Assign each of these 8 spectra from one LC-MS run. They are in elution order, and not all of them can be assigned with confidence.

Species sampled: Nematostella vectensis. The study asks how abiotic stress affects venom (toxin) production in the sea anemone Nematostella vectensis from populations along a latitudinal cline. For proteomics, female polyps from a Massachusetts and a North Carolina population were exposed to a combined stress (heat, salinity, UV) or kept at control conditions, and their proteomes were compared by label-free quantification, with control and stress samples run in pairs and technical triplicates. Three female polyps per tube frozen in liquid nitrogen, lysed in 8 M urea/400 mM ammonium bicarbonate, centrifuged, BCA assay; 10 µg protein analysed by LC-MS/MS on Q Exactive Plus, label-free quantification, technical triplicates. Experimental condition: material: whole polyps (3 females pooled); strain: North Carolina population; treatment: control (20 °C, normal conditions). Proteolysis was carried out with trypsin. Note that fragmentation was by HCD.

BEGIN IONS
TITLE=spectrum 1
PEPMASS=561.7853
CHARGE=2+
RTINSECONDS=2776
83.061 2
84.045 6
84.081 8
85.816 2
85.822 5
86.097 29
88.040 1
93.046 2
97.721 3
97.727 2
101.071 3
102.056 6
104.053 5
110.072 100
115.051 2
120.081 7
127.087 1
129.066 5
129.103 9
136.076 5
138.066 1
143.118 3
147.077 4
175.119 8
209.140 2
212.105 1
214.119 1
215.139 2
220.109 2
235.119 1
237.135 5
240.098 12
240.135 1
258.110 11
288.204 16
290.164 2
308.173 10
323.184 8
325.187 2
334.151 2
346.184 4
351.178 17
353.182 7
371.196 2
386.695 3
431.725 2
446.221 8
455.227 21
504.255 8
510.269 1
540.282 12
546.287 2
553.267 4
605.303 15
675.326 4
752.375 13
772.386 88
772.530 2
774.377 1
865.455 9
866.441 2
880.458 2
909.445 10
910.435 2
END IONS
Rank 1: [Carbamyl]-AVHPEEELR - 0.80; else anything else - 0.20
Identified fragments: 84.05 Imm-E-H2O | 86.10 Imm-L/I | 102.06 Imm-E | 110.07 Imm-H | 115.05 b1 | 175.12 y1 | 209.14 int. VH-CO | 214.12 b2 | 235.12 int. HP | 237.14 int. VH | 288.20 y2 | 323.18 a3 | 351.18 b3 | 386.70 y6++ | 446.22 y7-H2O++ | 455.23 y7++ | 546.29 y4 | 553.27 precursor-NH3++ | 772.39 y6 | 909.45 y7

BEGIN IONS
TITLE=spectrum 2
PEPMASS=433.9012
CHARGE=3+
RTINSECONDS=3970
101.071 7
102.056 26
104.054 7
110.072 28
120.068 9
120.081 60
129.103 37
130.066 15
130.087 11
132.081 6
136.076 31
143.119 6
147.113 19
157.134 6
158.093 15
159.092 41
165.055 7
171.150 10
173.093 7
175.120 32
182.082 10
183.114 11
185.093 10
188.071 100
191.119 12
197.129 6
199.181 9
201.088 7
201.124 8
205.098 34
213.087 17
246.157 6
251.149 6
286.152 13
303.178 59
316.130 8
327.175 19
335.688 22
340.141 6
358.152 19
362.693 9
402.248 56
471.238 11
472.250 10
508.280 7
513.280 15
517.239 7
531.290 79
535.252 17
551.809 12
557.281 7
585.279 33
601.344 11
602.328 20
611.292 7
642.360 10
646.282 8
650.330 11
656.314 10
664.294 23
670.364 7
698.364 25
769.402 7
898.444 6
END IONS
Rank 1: GYHLNIAEVGAR - 0.99
Identified fragments: 102.06 Imm-E | 110.07 Imm-H | 136.08 Imm-Y | 158.09 y1-NH3 | 175.12 y1 | 246.16 y2 | 286.15 y3-NH3 | 303.18 y3 | 340.14 b3-H2O | 358.15 b3 | 402.25 y4 | 471.24 b4 | 513.28 y5-H2O | 531.29 y5 | 557.28 a5 | 585.28 b5 | 602.33 y6 | 698.36 b6 | 769.40 b7 | 898.44 b8

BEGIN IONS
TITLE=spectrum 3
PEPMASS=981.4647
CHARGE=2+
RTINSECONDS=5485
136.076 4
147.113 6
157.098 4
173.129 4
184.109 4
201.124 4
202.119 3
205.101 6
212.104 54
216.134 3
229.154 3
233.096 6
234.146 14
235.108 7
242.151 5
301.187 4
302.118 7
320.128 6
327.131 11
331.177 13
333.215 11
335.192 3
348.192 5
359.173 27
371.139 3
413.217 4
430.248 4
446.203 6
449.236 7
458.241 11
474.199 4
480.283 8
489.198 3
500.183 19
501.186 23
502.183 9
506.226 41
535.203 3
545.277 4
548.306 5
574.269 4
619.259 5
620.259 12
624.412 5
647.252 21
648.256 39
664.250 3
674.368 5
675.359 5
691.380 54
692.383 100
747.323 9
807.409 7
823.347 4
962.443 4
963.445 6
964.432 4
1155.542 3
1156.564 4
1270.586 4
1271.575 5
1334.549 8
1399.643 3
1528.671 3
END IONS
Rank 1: TMSLEQDGGFC[Carbamidomethyl]SVVNTSK isolated at M+2 - 0.65; else TMSLEQ[Deamidated]DGGFC[Carbamidomethyl]SVVNTSK isolated at M+1 - 0.20; else anything else - 0.15
Identified fragments (best match): 147.11 y1 | 205.10 a2 | 216.13 y2-H2O | 233.10 b2 | 234.15 y2 | 302.12 b3-H2O | 320.13 b3 | 335.19 y3 | 449.24 y4 | 548.31 y5 | 1155.54 y11 | 1270.59 y12

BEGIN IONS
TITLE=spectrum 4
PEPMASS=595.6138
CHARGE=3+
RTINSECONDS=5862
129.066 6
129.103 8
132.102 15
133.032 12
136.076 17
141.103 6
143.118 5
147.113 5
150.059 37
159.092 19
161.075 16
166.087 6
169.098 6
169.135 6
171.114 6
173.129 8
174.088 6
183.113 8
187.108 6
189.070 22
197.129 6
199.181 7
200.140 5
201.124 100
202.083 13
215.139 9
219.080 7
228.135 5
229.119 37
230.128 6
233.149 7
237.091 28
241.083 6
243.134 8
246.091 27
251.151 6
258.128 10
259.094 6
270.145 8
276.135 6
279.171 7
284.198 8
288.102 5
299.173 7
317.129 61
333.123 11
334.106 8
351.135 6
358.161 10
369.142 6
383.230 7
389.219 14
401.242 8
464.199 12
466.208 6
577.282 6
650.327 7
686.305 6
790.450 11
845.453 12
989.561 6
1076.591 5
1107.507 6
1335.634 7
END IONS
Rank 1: DLEEQALAHEQAVNSM - 0.90
Identified fragments: 150.06 y1 | 201.12 a2 | 219.08 y2-H2O | 229.12 b2 | 237.09 y2 | 299.17 int. QAV | 333.12 y3-H2O | 334.11 y3-NH3 | 351.14 y3 | 358.16 b3 | 466.21 int. AHEQ | 686.31 b6 | 1335.63 b12

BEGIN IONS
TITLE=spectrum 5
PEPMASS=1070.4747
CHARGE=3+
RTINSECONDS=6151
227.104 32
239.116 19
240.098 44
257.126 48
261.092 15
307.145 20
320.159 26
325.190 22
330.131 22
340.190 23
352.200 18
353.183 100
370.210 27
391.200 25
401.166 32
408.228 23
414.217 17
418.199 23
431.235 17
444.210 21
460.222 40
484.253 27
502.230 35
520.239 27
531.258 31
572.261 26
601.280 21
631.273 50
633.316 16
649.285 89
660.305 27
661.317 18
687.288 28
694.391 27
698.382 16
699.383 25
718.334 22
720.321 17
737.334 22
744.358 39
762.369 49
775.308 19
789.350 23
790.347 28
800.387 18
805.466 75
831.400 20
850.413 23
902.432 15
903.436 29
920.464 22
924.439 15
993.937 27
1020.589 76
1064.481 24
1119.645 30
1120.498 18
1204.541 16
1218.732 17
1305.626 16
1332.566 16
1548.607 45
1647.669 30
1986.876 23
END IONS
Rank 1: QQLMEDYSINPEIVSEC[Carbamidomethyl]DQEIDQHC[Carbamidomethyl]K isolated at M+1 - 0.90
Identified fragments: 239.12 b2-H2O | 240.10 b2-NH3 | 257.13 b2 | 307.15 y2 | 325.19 int. INP | 340.19 int. PEI | 352.20 b3-H2O | 353.18 b3-NH3 | 370.21 b3 | 444.21 y3 | 520.24 y8-H2O++ | 572.26 y4 | 687.29 y5 | 800.39 y6 | 993.94 y16++ | 1204.54 b10-H2O | 1548.61 y12 | 1647.67 y13 | 1986.88 y16

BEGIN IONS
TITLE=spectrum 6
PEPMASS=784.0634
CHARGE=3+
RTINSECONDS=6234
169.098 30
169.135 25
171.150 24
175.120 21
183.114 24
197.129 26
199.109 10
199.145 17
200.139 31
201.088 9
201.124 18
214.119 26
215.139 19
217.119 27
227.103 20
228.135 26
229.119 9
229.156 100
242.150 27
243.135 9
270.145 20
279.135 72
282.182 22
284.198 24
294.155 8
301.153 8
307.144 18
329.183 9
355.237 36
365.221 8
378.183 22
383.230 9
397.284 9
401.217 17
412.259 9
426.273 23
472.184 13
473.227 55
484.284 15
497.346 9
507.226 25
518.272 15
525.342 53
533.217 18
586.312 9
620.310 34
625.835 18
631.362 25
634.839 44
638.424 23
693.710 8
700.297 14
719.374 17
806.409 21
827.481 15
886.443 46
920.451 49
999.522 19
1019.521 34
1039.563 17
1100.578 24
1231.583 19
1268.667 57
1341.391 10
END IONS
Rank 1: LKQGGFPVC[Carbamidomethyl]DEVVNSVIEAC[Carbamidomethyl]K isolated at M+1 - 0.99
Identified fragments: 301.15 int. VNS | 307.14 y2 | 378.18 y3 | 401.22 int. GFPV | 472.18 int. PVC[Carbamidomethyl]D | 484.28 b5 | 507.23 y4 | 620.31 y5 | 631.36 b6 | 700.30 int. PVC[Carbamidomethyl]DEV | 719.37 y6 | 806.41 y7 | 827.48 b8 | 920.45 y8 | 1019.52 y9 | 1100.58 y10-H2O | 1231.58 b11

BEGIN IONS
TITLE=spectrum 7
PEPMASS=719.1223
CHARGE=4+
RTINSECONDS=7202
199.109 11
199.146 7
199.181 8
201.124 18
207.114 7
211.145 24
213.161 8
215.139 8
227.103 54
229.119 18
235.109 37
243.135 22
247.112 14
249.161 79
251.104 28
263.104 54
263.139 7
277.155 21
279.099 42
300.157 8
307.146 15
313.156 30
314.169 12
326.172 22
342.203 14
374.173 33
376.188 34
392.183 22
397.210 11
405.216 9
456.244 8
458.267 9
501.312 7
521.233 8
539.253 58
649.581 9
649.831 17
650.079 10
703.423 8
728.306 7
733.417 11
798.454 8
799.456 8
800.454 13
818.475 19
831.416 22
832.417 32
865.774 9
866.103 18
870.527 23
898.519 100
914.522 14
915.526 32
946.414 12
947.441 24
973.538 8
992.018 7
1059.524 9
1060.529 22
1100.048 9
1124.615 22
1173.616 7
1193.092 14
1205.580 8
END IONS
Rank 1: YLPIDASEDSSDLYEKVKDGILLC[Carbamidomethyl]K isolated at M+2 - 0.80; else anything else - 0.20
Identified fragments: 249.16 a2 | 277.16 b2 | 307.15 y2 | 649.58 y23++++ | 649.83 y23++++ 13C | 650.08 y23++++ 13C2 | 703.42 y6 | 733.42 y12++ | 865.77 y23+++ | 866.10 y23+++ 13C | 992.02 y17++ | 1100.05 y19++ | 1193.09 y21++

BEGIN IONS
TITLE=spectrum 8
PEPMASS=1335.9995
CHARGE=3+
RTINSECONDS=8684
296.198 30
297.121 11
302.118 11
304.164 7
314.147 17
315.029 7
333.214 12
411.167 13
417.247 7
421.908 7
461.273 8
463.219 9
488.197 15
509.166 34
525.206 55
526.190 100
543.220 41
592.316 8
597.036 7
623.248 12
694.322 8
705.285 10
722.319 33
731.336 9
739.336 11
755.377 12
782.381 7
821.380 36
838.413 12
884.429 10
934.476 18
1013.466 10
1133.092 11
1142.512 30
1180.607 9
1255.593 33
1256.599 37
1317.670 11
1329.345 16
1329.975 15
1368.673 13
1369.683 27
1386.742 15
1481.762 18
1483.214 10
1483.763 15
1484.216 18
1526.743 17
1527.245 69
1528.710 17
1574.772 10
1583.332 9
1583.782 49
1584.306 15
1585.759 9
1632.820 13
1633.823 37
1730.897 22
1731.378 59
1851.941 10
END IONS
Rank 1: QNANDPVVISGQEQDVEEAKEQLLLLEEEYMQSVK isolated at M+3 - 0.90
Identified fragments: 296.20 int. PVV | 297.12 b3-NH3 | 314.15 b3 | 333.21 y3 | 411.17 b4-NH3 | 461.27 y4 | 525.21 b5-H2O | 526.19 b5-NH3 | 543.22 b5 | 592.32 y5 | 623.25 b6-NH3 | 722.32 b7-NH3 | 739.34 b7 | 755.38 y6 | 821.38 b8-NH3 | 838.41 b8 | 884.43 y7 | 934.48 b9-NH3 | 1013.47 y8 | 1142.51 y9 | 1255.59 y10 | 1256.60 y10 13C | 1317.67 y22-NH3++ | 1368.67 y11 | 1369.68 y11 13C | 1481.76 y12 | 1483.21 y25++ | 1526.74 y26++ | 1527.25 y26++ 13C | 1574.77 y27-NH3++ | 1632.82 y28++ | 1730.90 y30++ | 1851.94 y15